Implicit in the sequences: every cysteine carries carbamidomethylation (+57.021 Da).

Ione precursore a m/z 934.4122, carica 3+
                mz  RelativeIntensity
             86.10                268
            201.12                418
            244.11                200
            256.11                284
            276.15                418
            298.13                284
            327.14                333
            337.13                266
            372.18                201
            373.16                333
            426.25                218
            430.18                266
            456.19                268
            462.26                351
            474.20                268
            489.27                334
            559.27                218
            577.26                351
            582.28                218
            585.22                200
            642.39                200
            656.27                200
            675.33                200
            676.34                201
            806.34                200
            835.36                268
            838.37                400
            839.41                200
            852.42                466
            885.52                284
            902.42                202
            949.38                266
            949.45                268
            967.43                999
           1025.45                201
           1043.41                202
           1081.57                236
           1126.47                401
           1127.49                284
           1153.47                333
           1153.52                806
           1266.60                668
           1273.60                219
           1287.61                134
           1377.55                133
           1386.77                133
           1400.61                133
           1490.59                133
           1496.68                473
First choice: EAATTEELSELLDCLCQYGENVEK
Match confidence: 60%
Assignments: {"276.15": "y2", "1126.47": "y9", "489.27": "y4", "675.33": "y6", "1287.61": "b12"}

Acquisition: The sample comes from Homo sapiens. The sample: strain: 201B7 induced pluripotent stem cell line (passage 32); material: cell lysate tryptic digest. Proteolysis: trypsin. Acquired on TripleTOF 5600.